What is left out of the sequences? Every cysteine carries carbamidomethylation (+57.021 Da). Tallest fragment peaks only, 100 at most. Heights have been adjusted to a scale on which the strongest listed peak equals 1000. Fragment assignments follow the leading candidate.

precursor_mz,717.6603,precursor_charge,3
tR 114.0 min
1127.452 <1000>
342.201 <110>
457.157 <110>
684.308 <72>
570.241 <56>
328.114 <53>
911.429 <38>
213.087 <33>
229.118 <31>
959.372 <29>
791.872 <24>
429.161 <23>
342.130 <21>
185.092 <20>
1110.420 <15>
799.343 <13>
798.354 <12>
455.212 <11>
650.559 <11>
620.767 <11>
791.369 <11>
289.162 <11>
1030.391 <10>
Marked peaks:
185.09: a2
213.09: b2
229.12: internal-ID
289.16: y2
328.11: b3
342.13: internal-PDE
342.20: internal-IID
429.16: a4
455.21: internal-PDEI
457.16: b4
570.24: b5
620.77: y10++
684.31: y5
791.37: y13++
798.35: b7
799.34: y6
911.43: b8
959.37: y7
1030.39: y8
1110.42: y9-NH3
1127.45: y9
Peptide matches:
#1 DPDEIIDLIPACDHEENR - 99%
PTMs: only the fixed ones
Formula: C89H139N25O35S
Error: +0.2 ppm
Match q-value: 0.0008
Protein match: Synaptophysin b (sypb, A0A6P6J079)
Location: 167-184
Measured neutral mass: 2149.959 Da
Peptide ends: one end was not made by the enzyme
Stretches of unproven order: D1-P2, I6-D7, H14-E16, N17-R18

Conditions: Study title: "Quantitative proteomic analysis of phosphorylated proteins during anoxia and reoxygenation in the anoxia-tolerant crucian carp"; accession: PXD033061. Sample organism: Carassius carassius. The sample: material: brain; extract: phosphopeptides (TiO2 enrichment). The digestion used trypsin. Data acquired on Q Exactive.